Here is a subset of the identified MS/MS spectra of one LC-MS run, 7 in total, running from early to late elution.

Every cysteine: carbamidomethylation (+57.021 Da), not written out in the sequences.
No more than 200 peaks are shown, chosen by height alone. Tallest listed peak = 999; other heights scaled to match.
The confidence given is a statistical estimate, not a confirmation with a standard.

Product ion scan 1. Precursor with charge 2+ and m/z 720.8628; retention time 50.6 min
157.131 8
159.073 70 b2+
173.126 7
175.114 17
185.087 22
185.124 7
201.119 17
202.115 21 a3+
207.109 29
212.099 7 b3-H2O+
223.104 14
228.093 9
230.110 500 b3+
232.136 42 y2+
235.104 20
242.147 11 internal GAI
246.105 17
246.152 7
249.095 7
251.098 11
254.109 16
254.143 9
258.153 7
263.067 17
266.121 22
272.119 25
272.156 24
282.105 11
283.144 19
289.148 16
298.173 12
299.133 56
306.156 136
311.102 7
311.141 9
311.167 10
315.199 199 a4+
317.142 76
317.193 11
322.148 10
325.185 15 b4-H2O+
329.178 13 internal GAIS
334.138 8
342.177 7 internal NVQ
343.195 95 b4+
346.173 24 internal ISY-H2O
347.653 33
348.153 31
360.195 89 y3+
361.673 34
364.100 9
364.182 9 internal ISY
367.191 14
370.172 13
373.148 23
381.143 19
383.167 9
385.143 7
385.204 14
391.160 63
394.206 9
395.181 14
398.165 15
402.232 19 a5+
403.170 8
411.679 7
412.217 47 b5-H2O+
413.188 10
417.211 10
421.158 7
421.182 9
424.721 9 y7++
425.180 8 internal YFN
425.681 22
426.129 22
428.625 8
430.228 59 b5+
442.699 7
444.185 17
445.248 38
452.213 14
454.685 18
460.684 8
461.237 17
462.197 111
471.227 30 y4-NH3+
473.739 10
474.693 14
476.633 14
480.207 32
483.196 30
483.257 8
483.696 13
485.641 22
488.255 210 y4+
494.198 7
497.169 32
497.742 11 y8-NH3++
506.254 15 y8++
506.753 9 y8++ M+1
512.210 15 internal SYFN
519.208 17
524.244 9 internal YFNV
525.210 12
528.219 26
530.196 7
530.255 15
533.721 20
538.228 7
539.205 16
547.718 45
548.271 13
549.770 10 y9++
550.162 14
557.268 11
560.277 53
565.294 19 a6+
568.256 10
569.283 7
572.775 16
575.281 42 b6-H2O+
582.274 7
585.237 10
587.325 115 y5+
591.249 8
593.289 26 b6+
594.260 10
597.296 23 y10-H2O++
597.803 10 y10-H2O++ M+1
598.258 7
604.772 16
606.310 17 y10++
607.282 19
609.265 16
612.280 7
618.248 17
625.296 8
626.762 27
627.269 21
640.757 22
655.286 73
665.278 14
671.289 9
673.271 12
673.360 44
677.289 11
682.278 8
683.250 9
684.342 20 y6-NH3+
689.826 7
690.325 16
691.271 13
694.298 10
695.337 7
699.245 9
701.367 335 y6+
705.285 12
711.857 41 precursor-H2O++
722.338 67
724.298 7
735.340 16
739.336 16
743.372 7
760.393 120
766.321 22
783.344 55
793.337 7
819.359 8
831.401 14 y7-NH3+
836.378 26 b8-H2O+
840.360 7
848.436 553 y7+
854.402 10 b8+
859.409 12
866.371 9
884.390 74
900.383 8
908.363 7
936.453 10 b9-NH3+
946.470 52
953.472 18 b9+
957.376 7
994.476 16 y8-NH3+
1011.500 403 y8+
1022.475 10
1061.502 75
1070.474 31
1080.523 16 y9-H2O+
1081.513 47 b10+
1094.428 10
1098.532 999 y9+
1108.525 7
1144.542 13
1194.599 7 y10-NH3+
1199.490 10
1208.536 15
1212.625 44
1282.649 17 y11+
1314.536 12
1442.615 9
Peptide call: TGAISYFNVQQGR
Confidence: near certain, 99%
Modified residues: none
Calculated mass: 1439.7157 Da
Mass error: -3.2 ppm
Matched intensity: 59%
Taxon: Pseudomonas phage
Residues whose order the peaks leave open: T1-G2, G12-R13
Probably mixed in: AYM[+15.9949]DWSIDQAAR, 2+, precursor 721.82. Ions: 235.10 [b2+], 317.19 [y3+], 445.25 [y4+], 497.17 [b4+], 560.28 [y5+], 673.36 [y6+], 683.25 [b5+], 760.39 [y7+], 946.47 [y8+], 1061.50 [y9+], 1208.54 [y10+]

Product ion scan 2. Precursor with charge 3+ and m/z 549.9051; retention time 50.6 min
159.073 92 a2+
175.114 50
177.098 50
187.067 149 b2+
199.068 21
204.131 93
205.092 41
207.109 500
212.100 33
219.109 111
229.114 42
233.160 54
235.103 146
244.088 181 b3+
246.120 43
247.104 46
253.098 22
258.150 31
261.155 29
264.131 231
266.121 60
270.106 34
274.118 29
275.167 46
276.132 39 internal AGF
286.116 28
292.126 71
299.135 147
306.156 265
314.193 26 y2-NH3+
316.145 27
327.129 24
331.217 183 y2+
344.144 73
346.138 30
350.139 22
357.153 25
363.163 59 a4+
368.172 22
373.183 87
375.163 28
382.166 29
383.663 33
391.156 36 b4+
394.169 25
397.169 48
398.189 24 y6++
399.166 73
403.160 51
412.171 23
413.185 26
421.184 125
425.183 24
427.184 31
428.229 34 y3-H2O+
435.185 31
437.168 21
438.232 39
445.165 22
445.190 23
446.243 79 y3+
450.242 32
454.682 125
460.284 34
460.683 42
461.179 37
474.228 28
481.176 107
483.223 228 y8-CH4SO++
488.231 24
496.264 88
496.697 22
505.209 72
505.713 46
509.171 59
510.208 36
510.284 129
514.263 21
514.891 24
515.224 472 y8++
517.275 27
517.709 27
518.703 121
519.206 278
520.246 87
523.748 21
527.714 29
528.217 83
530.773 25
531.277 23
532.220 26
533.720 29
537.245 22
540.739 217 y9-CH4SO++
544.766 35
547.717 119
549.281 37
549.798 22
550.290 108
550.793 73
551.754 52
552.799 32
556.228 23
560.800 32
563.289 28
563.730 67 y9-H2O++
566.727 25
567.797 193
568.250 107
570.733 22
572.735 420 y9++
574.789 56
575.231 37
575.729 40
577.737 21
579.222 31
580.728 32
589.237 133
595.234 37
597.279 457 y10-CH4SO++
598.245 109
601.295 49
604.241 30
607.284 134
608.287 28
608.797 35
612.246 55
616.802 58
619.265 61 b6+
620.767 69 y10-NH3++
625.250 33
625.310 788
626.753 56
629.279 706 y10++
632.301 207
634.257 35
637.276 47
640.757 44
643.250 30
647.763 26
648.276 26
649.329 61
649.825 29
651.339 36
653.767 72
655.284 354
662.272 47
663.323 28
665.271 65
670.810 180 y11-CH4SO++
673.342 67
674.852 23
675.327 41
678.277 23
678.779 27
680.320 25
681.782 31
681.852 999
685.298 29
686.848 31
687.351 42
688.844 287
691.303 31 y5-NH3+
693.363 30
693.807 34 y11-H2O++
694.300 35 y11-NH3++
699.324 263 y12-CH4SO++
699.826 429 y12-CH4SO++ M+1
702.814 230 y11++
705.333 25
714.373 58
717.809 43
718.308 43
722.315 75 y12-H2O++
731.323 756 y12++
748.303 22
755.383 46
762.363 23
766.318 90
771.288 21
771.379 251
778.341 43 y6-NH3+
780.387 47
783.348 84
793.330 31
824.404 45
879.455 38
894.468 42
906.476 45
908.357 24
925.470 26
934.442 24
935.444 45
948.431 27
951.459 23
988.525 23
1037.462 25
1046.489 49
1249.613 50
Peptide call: DAGFLDSM[+15.9949]SFDDRR
Confidence: near certain, 99%
Modified residues: oxidation on M8
Calculated mass: 1646.6995 Da
Mass error: -3.6 ppm
Matched intensity: 33%
Taxon: Pseudomonas phage
Residues whose order the peaks leave open: D1-A2, S7-M8, S9-D11

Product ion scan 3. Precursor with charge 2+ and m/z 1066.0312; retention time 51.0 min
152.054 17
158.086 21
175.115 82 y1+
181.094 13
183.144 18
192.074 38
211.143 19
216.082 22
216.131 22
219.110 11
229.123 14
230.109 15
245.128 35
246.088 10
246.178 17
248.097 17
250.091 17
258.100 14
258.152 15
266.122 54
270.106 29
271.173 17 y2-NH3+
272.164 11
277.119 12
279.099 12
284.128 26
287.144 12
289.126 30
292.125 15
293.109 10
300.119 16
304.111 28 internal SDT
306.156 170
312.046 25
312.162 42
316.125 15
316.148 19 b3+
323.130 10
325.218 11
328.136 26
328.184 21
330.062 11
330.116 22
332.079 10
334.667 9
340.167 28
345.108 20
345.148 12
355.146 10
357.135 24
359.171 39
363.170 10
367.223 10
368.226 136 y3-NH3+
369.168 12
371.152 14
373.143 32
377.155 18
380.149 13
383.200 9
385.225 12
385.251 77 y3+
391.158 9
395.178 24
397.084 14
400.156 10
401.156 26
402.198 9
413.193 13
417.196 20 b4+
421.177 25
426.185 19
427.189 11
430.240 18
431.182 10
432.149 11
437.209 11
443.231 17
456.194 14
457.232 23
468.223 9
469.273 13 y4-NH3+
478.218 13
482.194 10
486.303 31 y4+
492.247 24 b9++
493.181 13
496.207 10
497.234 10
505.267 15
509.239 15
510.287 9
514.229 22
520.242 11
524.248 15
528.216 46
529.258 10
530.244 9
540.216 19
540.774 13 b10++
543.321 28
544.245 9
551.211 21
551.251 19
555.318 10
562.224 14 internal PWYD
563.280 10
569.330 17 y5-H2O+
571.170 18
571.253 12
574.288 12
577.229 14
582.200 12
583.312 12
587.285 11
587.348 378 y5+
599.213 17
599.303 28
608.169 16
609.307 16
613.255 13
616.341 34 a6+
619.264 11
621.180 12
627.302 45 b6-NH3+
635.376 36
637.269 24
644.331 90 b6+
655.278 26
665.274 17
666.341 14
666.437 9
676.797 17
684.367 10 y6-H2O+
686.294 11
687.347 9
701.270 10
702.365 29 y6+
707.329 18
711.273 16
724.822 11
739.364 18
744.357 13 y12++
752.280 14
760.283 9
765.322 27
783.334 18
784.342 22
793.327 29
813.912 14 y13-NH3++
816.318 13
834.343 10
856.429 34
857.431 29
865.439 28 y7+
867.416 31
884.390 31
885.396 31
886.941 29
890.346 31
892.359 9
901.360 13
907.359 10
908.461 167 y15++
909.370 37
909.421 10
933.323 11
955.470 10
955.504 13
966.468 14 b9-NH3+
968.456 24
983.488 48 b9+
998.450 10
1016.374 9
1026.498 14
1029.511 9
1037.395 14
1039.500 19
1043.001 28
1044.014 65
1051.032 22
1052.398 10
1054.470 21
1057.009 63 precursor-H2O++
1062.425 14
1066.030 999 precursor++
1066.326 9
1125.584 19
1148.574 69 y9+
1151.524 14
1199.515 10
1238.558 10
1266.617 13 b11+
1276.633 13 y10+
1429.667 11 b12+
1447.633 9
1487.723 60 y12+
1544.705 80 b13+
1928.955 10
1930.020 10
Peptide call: ISDTARPNQPWYDTTPLR
Confidence: near certain, 99%
Modified residues: none
Calculated mass: 2130.0494 Da
Mass error: -0.7 ppm
Matched intensity: 47%
Taxon: Pseudomonas phage
Residues whose order the peaks leave open: I1-D3, A5-R6, P7-N8, P16-L17

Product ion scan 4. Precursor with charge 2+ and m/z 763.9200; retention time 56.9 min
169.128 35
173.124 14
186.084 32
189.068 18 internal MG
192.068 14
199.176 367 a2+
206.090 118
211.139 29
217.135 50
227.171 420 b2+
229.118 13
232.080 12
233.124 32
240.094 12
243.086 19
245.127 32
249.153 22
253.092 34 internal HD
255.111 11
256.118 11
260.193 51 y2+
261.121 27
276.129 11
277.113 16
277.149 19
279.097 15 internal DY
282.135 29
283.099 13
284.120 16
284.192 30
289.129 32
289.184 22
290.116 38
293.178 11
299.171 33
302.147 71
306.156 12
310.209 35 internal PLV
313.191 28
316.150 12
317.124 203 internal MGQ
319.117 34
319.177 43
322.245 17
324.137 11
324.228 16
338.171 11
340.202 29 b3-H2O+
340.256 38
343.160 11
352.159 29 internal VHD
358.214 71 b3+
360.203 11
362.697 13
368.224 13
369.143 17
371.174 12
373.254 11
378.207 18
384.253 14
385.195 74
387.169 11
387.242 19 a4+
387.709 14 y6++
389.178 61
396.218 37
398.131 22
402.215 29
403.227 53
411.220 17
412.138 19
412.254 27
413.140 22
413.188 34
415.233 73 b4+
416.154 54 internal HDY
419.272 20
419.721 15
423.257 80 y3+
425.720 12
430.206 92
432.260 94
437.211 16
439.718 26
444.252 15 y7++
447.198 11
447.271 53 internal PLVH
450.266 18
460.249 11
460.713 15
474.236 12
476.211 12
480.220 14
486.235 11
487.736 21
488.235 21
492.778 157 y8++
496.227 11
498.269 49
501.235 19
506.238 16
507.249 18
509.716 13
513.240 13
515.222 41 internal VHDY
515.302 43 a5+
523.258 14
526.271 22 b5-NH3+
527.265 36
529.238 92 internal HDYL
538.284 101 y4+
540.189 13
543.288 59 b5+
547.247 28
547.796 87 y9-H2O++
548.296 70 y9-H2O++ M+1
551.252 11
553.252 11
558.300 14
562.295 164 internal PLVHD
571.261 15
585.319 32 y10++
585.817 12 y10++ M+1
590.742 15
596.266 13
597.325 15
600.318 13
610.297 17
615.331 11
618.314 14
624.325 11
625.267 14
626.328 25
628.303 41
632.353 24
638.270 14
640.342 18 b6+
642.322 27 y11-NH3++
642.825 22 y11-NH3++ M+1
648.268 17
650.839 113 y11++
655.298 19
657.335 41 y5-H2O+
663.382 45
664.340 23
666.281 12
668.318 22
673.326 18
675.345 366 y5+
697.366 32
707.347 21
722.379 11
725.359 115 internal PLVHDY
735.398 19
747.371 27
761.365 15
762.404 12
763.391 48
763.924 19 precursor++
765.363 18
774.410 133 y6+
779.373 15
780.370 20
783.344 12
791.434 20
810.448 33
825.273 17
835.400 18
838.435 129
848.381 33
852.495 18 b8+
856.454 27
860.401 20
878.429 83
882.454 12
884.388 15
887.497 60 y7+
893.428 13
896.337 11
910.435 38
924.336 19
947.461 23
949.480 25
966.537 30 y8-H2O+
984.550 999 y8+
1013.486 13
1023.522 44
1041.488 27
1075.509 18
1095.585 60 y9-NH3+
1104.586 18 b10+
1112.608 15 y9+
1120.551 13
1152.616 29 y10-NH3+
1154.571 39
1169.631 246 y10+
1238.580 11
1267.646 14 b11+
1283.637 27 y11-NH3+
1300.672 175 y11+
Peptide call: LLMGQPLVHDYLK
Confidence: near certain, 99%
Modified residues: none
Calculated mass: 1525.8327 Da
Mass error: -4.7 ppm
Matched intensity: 58%
Taxon: Pseudomonas phage
Residues whose order the peaks leave open: L12-K13

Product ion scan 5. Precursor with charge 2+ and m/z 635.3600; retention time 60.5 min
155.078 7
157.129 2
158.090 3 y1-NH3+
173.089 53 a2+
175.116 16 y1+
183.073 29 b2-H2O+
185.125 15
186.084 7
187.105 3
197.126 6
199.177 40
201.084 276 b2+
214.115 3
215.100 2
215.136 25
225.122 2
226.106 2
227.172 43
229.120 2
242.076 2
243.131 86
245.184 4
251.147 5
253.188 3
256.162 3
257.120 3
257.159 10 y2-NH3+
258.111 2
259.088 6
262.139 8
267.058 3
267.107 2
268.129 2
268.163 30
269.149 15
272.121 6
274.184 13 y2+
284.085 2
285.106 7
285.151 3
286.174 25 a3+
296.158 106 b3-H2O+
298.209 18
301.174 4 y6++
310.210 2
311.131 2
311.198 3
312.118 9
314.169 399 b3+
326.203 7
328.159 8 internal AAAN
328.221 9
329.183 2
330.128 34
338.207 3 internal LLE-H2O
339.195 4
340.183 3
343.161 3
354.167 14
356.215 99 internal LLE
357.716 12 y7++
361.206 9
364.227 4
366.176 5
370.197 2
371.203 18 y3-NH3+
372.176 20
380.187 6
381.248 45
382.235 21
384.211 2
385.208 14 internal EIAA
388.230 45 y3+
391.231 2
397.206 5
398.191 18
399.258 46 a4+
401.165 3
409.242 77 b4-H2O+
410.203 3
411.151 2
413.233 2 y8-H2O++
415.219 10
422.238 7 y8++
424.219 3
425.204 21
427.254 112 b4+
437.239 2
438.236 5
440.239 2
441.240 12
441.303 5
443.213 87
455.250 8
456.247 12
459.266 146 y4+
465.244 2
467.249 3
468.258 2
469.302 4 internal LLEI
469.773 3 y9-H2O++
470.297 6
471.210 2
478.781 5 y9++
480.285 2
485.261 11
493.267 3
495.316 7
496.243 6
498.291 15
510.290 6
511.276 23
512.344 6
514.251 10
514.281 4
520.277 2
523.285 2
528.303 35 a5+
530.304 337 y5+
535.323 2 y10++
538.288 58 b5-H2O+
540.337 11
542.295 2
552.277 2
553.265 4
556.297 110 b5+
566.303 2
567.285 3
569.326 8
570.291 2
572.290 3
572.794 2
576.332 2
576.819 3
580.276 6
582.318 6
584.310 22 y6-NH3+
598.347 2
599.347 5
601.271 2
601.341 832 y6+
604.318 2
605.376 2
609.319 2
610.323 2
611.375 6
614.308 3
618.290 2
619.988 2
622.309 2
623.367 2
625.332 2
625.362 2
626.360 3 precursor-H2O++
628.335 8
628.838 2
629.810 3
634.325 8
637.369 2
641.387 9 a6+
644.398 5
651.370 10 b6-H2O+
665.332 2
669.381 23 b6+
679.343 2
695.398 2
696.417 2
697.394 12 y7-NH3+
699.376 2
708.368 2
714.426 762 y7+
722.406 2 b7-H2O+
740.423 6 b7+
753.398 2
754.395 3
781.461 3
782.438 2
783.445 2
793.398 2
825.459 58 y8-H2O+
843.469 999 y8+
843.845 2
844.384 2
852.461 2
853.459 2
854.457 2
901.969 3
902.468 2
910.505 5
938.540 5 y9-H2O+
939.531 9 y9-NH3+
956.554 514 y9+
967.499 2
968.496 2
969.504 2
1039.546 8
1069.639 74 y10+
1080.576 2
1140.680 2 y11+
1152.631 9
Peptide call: EALLEIAAANVR
Confidence: near certain, 99%
Modified residues: none
Calculated mass: 1268.7089 Da
Mass error: -2.7 ppm
Matched intensity: 83%
Taxon: Pseudomonas phage
Residues whose order the peaks leave open: none

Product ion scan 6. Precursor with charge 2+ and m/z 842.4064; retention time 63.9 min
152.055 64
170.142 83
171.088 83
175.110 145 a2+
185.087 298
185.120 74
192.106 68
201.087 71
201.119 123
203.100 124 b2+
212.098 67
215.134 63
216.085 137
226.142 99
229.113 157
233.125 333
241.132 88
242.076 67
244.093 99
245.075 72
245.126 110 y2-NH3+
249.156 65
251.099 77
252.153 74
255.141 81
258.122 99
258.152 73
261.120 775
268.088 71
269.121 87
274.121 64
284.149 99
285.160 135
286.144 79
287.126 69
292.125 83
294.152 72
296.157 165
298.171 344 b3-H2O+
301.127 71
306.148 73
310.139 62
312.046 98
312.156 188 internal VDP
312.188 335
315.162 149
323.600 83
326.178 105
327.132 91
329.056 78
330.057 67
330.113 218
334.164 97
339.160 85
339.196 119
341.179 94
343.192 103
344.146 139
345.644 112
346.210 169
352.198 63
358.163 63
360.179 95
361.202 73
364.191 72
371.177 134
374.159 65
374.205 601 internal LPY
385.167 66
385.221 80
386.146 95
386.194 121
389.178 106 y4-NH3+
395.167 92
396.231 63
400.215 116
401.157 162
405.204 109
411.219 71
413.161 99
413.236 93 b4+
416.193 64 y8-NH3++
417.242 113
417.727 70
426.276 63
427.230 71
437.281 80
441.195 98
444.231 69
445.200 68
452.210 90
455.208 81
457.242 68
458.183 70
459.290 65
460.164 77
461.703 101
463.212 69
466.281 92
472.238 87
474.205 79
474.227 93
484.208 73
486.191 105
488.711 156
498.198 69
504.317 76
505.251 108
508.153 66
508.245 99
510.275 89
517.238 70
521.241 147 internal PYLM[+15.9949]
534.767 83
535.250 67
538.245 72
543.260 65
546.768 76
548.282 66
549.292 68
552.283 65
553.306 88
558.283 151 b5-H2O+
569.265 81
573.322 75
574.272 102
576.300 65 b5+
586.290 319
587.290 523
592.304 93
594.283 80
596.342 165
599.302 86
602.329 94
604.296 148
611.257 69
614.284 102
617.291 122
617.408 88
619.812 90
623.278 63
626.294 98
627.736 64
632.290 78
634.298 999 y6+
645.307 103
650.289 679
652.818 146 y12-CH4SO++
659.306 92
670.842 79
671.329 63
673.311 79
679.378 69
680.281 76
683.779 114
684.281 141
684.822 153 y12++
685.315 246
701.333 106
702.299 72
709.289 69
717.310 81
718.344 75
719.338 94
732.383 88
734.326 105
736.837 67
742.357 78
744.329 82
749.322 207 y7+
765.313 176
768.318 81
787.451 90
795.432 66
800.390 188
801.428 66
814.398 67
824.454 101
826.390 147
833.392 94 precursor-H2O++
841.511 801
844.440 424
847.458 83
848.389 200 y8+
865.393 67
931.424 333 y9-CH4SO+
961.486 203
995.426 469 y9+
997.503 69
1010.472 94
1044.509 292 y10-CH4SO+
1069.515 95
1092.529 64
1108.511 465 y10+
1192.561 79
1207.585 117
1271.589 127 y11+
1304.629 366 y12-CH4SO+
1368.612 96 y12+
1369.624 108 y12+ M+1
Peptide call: TTLPYLM[+15.9949]VDPMSGSR
Confidence: near certain, 98%
Modified residues: oxidation on M7
Calculated mass: 1682.8008 Da
Mass error: -1.5 ppm
Matched intensity: 24%
Taxon: Pseudomonas phage
Residues whose order the peaks leave open: P10-R15

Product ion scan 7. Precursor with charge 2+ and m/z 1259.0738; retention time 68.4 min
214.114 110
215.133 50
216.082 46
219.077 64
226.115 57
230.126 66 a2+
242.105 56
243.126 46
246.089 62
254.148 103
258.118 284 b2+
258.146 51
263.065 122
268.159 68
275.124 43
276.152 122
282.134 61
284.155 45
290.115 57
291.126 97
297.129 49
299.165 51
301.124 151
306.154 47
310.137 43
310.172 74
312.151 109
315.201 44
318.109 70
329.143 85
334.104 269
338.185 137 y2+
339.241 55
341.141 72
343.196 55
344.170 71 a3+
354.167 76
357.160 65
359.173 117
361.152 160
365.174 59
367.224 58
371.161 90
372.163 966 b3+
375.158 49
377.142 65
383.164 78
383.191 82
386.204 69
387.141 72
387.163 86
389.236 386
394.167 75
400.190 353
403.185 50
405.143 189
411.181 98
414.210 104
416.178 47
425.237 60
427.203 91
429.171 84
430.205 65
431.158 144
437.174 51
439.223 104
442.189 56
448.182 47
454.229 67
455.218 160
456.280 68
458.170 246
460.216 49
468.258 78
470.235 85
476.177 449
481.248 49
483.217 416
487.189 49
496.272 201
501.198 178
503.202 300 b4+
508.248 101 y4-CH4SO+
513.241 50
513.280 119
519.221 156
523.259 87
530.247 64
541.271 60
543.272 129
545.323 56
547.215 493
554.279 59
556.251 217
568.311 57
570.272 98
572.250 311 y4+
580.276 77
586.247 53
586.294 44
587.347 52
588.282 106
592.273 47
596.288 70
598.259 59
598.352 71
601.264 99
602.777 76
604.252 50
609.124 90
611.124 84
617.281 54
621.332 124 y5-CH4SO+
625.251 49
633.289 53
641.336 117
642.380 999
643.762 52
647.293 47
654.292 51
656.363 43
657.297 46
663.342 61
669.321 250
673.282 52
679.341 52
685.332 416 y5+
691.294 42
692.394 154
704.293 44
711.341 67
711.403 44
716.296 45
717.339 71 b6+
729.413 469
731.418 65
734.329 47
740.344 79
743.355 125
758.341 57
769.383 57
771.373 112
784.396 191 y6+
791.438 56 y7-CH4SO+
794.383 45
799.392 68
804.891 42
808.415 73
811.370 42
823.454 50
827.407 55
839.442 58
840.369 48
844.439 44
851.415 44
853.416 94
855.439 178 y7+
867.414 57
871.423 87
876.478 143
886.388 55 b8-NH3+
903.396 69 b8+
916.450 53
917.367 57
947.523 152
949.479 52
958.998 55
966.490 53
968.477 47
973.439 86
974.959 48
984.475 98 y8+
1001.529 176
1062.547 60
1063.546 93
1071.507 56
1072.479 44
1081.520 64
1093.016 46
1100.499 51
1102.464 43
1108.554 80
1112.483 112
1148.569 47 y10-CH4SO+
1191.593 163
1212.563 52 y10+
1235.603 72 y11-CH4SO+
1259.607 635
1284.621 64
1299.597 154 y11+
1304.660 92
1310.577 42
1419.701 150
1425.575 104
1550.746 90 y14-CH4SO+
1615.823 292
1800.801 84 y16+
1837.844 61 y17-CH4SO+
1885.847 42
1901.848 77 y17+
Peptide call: AWNMLTGESDLSNNEAVLSM[+15.9949]YR
Confidence: near certain, 99%
Modified residues: oxidation on M20
Calculated mass: 2516.1312 Da
Mass error: +0.7 ppm
Matched intensity: 19%
Taxon: Pseudomonas phage
Residues whose order the peaks leave open: A1-W2, G7-E8, S9-L11, S19-M20, Y21-R22

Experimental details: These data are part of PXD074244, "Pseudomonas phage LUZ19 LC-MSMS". Source species: Pseudomonas phage LUZ19. Enzyme used for proteolysis: trypsin. MS instrument: impact II.